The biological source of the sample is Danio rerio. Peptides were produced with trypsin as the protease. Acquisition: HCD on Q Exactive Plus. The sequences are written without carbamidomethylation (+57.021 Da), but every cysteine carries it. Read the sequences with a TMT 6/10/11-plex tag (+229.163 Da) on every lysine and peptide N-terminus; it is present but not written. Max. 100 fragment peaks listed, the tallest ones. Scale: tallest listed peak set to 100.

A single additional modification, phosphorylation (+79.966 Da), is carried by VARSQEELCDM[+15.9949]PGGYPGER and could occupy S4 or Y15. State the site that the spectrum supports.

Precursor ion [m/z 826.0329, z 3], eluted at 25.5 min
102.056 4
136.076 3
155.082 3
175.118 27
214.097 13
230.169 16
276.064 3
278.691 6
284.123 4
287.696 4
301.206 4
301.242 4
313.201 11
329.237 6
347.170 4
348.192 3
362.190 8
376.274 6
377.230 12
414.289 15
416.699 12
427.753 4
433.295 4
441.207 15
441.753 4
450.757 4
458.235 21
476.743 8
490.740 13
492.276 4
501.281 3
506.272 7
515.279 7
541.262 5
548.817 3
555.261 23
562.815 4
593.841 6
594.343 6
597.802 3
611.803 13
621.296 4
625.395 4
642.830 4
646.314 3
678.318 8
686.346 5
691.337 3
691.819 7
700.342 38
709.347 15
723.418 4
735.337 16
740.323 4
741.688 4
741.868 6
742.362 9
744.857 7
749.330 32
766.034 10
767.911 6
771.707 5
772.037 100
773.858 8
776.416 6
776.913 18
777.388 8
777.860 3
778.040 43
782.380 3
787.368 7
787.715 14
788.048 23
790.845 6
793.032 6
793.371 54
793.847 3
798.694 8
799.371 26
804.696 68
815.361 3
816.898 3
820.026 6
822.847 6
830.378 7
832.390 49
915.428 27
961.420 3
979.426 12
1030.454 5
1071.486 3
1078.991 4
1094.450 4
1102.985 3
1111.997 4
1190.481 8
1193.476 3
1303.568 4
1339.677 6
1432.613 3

Site = S4; peptide = VARS[+79.9663]QEELCDM[+15.9949]PGGYPGER. Evidence: b7^2 at 555.261, b10^2 at 749.330 and y8 at 832.390. Fits S4. Does not fit Y15.

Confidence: 0.99
Identified fragments: 102.056 [imm E], 136.076 [imm Y], 155.082 [internal PG], 175.118 [y1], 230.169 [cleaved tag], 276.064 [internal CD], 278.691 [b3^2], 284.123 [internal PGE], 301.242 [a1], 313.201 [b4-H3PO4^2], 329.237 [b1], 362.190 [b4^2], 377.230 [b5-H3PO4^2], 416.699 [y8^2], 441.207 [y4-NH3], 441.753 [b6-H3PO4^2], 458.235 [y4], 490.740 [b6^2], 506.272 [b7-H3PO4^2], 555.261 [b7^2], 562.815 [b8-H3PO4^2], 611.803 [b8^2], 621.296 [y5], 625.395 [b4-H3PO4], 642.830 [b9-H3PO4^2], 678.318 [y6], 691.819 [b9^2], 700.342 [b10-H3PO4^2], 735.337 [y7], 740.323 [b10-H2O^2], 749.330 [b10^2], 773.858 [b11-H3PO4^2], 793.371 [parent-H3PO4^3], 804.696 [parent-CH4SO^3], 815.361 [y8-NH3], 820.026 [parent-H2O^3], 822.847 [b11^2], 832.390 [y8], 915.428 [y9-CH4SO], 961.420 [y9-H2O], 979.426 [y9], 1030.454 [y10-CH4SO], 1094.450 [y10], 1190.481 [y11-CH4SO], 1303.568 [y12-CH4SO], 1432.613 [y13-CH4SO]